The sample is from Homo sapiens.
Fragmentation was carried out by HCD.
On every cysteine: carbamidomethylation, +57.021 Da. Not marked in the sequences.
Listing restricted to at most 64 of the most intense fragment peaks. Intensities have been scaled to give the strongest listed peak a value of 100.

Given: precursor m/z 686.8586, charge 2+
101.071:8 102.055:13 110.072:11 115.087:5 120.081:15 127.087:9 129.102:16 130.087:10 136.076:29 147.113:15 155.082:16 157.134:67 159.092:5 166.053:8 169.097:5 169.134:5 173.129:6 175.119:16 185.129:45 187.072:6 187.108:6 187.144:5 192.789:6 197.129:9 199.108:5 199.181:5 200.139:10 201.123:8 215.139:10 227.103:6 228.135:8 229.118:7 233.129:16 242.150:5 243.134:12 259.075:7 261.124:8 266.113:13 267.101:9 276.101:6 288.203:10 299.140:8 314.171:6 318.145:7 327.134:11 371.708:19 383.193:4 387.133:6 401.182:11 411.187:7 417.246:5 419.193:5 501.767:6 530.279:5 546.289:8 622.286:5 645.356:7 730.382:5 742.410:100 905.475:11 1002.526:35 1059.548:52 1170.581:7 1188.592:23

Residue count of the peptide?
The peptide is 12 residues long.

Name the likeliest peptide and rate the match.
ALEGPYPVEEIR [0.99]

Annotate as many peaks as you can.
742.410 [y6], 157.134 [a2], 1059.548 [y9], 185.129 [b2], 1002.526 [y8], 136.076 [imm(Y)], 1188.592 [y10], 371.708 [y6 2+], 233.129 [internal-PY-CO], 155.082 [internal-GP], 175.119 [y1], 102.055 [imm(E)], 243.134 [internal-LE], 905.475 [y7], 215.139 [internal-LE-CO], 288.203 [y2], 197.129 [internal-PV], 127.087 [internal-GP-CO], 546.289 [y4], 201.123 [internal-VE-CO], 261.124 [internal-PY], 645.356 [y5], 1170.581 [y10-H2O], 229.118 [internal-VE], 318.145 [internal-GPY], 187.072 [internal-EG], 501.767 [y8 2+], 314.171 [b3], 417.246 [y3], 169.134 [internal-PV-CO], 530.279 [y9 2+]

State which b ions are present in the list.
b2 and b3.